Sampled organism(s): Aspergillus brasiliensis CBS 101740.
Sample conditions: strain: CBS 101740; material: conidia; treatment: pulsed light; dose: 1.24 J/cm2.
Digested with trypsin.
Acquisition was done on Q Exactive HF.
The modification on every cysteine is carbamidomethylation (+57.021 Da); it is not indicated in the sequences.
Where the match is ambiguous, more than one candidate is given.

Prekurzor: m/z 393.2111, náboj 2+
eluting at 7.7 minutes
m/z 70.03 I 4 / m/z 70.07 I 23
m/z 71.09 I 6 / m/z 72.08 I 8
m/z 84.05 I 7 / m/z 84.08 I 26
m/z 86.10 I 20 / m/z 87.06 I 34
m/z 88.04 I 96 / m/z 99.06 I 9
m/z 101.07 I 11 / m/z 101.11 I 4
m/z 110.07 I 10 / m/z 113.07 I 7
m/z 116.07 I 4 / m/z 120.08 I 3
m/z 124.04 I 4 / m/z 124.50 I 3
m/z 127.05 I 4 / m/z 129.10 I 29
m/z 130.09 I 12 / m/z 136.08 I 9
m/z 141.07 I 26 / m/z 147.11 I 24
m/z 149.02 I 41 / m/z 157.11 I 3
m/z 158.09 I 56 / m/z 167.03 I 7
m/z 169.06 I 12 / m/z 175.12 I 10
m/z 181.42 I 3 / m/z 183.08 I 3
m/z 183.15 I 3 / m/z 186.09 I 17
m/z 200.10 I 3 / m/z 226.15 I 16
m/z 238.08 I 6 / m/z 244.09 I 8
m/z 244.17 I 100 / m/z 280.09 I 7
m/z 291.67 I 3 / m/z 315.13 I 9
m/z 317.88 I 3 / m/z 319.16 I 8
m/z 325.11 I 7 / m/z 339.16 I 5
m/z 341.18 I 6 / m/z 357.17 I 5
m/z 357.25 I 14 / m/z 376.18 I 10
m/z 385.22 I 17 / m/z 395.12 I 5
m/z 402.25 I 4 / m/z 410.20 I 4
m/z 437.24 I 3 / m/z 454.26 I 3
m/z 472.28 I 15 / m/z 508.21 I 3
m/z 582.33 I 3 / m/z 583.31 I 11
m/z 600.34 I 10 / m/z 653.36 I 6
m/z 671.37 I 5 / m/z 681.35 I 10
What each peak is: 147.11 = y1, 244.17 = y2, 357.25 = y3, 472.28 = y4, 600.34 = y5, 671.37 = y6, 186.09 = b2, 129.10 = y1-H2O, 130.09 = y1-NH3, 226.15 = y2-H2O, 454.26 = y4-H2O, 582.33 = y5-H2O, 583.31 = y5-NH3, 291.67 = y5-H2O(2+), 653.36 = y6-H2O, 169.06 = b2-NH3, 87.06 = a1, 158.09 = a2, 200.10 = AQ internal, 244.09 = QD internal, 315.13 = AQD internal, 70.07 = Imm-P, 84.05 = Imm-Q-NH3, 84.08 = Imm-K-NH3, 86.10 = Imm-L/I, 88.04 = Imm-D, 101.07 = Imm-Q, 101.11 = Imm-K
Likeliest peptide: NAQDLPK (confidence 0.99)
Mods: none
Formula: C33H56N10O12
Calculated mass: 784.4079 Da
Precursor error: -0.3 ppm
Backbone bonds with an ion: 6 of 6
Observed mass: 784.408 Da